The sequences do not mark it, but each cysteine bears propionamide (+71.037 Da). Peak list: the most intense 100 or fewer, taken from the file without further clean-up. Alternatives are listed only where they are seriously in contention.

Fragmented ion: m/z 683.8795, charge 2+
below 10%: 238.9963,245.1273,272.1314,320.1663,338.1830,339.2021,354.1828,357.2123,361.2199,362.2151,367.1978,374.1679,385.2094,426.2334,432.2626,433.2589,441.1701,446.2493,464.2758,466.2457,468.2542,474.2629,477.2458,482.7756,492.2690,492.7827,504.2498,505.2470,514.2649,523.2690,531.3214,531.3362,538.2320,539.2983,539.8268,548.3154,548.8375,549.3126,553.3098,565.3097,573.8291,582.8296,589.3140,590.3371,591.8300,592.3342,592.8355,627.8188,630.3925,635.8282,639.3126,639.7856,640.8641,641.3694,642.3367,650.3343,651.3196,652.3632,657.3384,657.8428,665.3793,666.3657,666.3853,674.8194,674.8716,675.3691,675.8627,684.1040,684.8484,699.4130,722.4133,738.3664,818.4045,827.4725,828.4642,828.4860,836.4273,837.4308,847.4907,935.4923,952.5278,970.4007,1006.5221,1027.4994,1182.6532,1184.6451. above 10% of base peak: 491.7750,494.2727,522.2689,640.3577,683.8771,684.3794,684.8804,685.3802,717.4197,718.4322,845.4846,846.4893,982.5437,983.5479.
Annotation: y3 361.2199; y4 432.2626; y5 531.3214; y6 630.3925; y7 717.4197; y8 845.4846; y9 982.5437; y9++ 491.7750; y10++ 548.3154; y11 1182.6532; y11++ 591.8300; y12++ 640.3577; b4 385.2094; b5 522.2689; b6 650.3343; b8 836.4273; b9 935.4923; b9++ 468.2542; b10 1006.5221; b11++ 553.3098; y2-NH3 245.1273; y7-H2O 699.4130; y8-H2O 827.4725; y8-NH3 828.4642; y9-H2O++ 482.7756; y11-H2O++ 582.8296; b4-H2O 367.1978; b5-H2O 504.2498; b8-H2O 818.4045; a4 357.2123; a5 494.2727; precursor-H2O++ 674.8716; precursor++ 683.8771; internal SIH 338.1830; b5 13C 523.2690; y11++ 13C 592.3342; y11++ 13C2 592.8355; y12++ 13C 640.8641; y12++ 13C2 641.3694; precursor-H2O++ 13C 675.3691; precursor++ 13C 684.3794; precursor++ 13C2 684.8804; precursor++ 13C3 685.3802; b8 13C 837.4308; y8 13C 846.4893; y8 13C2 847.4907; y9 13C 983.5479
Likeliest peptide: SPSIHQSVVAVSR
Confidence: 99%
Error: +5.8 ppm
Bond coverage: 11 of 12
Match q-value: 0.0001
Protein match: Glycogen debranching enzyme (AGL, P35573)
Position in protein: 736-748
Protein's organism: Homo sapiens
Observed mass: 1365.744 Da

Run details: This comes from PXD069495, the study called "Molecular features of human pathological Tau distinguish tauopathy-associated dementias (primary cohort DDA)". The sample was sourced from Homo sapiens. The sample: material: cerebral cortex; clinical group: Alzheimer disease; extract: sarkosyl-insoluble fraction. Peptides were generated by digestion with trypsin. Tandem mass spectra were obtained on timsTOF Pro.